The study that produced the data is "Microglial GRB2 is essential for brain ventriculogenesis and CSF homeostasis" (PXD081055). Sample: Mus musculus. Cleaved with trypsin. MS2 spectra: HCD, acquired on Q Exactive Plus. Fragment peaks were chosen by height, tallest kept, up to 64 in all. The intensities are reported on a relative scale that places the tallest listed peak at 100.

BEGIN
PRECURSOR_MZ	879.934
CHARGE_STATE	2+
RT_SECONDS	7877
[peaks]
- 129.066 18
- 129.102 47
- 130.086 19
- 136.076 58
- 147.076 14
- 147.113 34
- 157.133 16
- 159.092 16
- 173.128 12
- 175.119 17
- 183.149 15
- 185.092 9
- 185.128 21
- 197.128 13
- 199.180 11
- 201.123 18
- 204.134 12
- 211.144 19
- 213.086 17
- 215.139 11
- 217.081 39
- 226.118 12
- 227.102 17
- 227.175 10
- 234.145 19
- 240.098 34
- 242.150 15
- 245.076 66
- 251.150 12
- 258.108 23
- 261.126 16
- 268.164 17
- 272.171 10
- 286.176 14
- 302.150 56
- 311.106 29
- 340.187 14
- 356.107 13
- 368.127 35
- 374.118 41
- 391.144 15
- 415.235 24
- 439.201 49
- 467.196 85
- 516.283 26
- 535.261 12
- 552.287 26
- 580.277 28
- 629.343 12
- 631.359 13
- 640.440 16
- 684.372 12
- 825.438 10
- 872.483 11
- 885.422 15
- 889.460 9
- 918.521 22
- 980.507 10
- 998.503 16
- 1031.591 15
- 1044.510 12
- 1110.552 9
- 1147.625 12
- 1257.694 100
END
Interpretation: DEEQPELSTVEELIK (secure, 99%)
Molecular formula: C75H123N17O31
Theoretical neutral mass: 1757.8571 Da
Cleavages seen: 7 of 14
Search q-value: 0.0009
Observed mass: 1757.853 Da
Residues the ladder does not order: D1-E2, P5-E6, S8-V10, E11-I14
Ion assignments: y_1-H2O 129.102; y_1-NH3 130.086; y_1 147.113; a_2 217.081; b_2 245.076; PEL internal 340.187; b_3-H2O 356.107; b_3 374.118; y_11++ 629.343; y_5 631.359; y_12-H2O++ 684.372; y_8 918.521; y_9 1031.591; y_11 1257.694